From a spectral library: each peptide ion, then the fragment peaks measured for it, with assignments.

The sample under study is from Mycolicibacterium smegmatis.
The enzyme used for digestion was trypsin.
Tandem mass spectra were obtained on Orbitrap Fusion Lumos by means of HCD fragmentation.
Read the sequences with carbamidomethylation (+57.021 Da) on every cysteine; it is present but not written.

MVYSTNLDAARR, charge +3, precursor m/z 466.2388
129.102	44	?
133.060	22	?
136.075	55	immonium Y
158.099	19	?
175.118	21	y1
187.143	46	?
203.120	56	a2
217.133	16	?
223.107	50	?
244.092	46	?
253.092	37	?
262.139	23	?
300.154	5	int(LDA)
330.142	7	?
350.108	5	?
359.238	7	?
368.118	11	?
373.218	5	?
425.139	10	?
449.692	10	?
458.749	7	y8++
460.286	13	?
473.292	9	y4
492.191	6	?
502.265	18	y9++
540.166	20	?
574.328	53	?
583.796	100	y10++
590.826	18	?
607.217	19	?
633.331	21	y11++
687.411	55	?
716.309	9	?
735.312	5	?
738.350	4	?
768.415	4	?
802.346	7	?
837.418	4	?
887.382	4	?
901.417	5	?
Estimated confidence: near certain, 99%

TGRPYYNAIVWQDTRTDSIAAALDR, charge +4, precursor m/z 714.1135
159.091	11	immonium W
175.118	26	y1
199.179	10	?
227.175	14	?
274.186	14	?
298.212	15	?
339.165	19	?
402.197	14	?
403.228	13	y3
426.701	13	b7++
462.220	39	b8++
474.264	23	y4
518.761	17	b9++
545.302	33	y5
568.298	9	b10++
613.327	29	?
616.339	49	y6
645.342	41	y12++
693.345	12	?
702.852	28	y13++
739.382	20	?
766.884	29	y14++
767.384	29	y14++ iso1
795.926	29	?
807.400	23	?
807.904	31	?
859.922	100	y15++
864.444	24	?
909.456	98	y16++
923.432	74	b8
965.996	32	y17++
1036.513	20	b9
1037.519	21	b9 iso1
1053.996	16	b18-H2O++
1063.006	20	b18++
1120.055	9	?
1135.583	13	b10
1136.594	15	b10 iso1
1145.591	9	?
1515.090	9	?
Estimated confidence: near certain, 99%

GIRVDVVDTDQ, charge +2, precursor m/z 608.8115
129.102	33	?
130.049	39	y1-NH3
130.086	12	?
177.180	15	?
178.211	100	?
199.071	15	?
245.076	22	y2-NH3
262.103	55	y2
262.138	20	?
320.979	15	?
372.075	19	?
438.811	19	?
541.307	30	b5
640.375	51	b6
739.444	66	b7
854.471	59	b8
888.118	20	?
1070.547	41	b10
Estimated confidence: near certain, 99%

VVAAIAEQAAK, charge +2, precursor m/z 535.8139
129.102	40	y1-H2O
136.075	29	?
171.149	93	a2
178.223	13	?
184.866	10	?
199.144	62	b2
209.203	8	?
242.150	9	int(VAA)
256.164	13	int(AAI)
262.139	10	?
270.181	29	b3
299.061	13	?
305.079	9	?
320.289	9	?
341.218	14	b4
435.549	9	?
463.226	32	?
546.287	17	y5
561.462	9	?
562.294	22	?
617.325	49	y6
726.855	18	?
730.408	24	y7
740.855	24	?
790.388	22	?
801.446	32	y8
872.482	100	y9
Estimated confidence: near certain, 99%

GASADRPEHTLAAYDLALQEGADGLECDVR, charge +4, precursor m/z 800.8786
163.443	6	?
175.118	12	y1
178.223	22	?
181.018	5	?
185.163	5	?
208.735	5	?
240.096	7	?
242.148	13	int(LQ)
246.066	6	?
274.186	29	y2
315.128	11	int(QEG)
323.895	5	?
511.733	9	b10++
545.271	6	?
549.242	15	y4
568.777	8	?
588.370	6	?
603.793	19	b12++
639.314	19	b13++
667.660	6	?
678.286	27	y5
720.843	9	b14++
768.469	7	?
778.356	100	b15++
791.369	12	y6
834.899	69	b16++
848.390	30	y7
870.417	79	b17++
917.952	7	b18-H2O++
926.958	24	b18++
963.415	24	y8
986.484	8	?
1046.518	8	?
1073.463	6	y10-H2O
1091.473	36	y10
1094.080	8	?
1202.499	9	y11-H2O
1220.511	15	y11
1567.339	7	?
Estimated confidence: near certain, 99%